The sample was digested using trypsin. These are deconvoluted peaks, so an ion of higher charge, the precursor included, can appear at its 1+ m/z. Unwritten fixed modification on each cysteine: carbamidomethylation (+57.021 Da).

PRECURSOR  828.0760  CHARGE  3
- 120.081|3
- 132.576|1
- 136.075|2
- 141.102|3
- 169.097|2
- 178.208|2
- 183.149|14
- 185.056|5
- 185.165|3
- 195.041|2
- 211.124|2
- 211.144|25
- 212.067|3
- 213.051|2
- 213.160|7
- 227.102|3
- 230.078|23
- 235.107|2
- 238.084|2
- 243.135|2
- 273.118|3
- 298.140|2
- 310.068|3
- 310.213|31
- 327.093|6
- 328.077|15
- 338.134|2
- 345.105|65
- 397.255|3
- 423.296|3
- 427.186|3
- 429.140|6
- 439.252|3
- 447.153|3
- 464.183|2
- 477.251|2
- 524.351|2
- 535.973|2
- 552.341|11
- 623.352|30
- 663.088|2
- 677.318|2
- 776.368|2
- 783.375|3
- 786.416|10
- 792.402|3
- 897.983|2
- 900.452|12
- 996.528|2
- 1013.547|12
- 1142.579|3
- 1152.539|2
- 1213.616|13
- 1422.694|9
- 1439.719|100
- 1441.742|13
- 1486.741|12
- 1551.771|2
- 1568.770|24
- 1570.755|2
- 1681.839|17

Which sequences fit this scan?
DNDFPLVIEPEAELNYPEHLK (0.99)

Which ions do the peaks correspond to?
397.255 is y3, 623.352 is y5, 786.416 is y6, 900.452 is y7, 1013.547 is y8, 1142.579 is y9, 1213.616 is y10, 1439.719 is y12, 1568.770 is y13, 1681.839 is y14, 230.078 is b2, 345.105 is b3, 996.528 is y8-NH3, 1422.694 is y12-NH3, 776.368 is y13-NH3++, 212.067 is b2-H2O, 213.051 is b2-NH3, 327.093 is b3-H2O, 328.077 is b3-NH3, 783.375 is b7-H2O, 183.149 is PL-CO internal, 185.165 is LV-CO internal, 211.144 is PL internal, 213.160 is LV internal, 227.102 is EP internal, 243.135 is IE internal, 298.140 is PEA internal, 310.213 is PLV internal, 423.296 is PLVI internal, 427.186 is EPEA internal, 552.341 is PLVIE internal, 120.081 is imm F, 136.075 is imm Y

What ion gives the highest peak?
That's y12 at m/z 1439.719, in other words the last 12 residues (PEAELNYPEHLK), charge 1+.

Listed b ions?
b2 and b3.

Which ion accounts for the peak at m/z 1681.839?
The ion observed at m/z 1681.839 is y14. It represents the last 14 residues (IEPEAELNYPEHLK), charge 1+.

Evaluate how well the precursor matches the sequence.
The theoretical value, m/z 828.0761, yields a relative error of -0.1 ppm.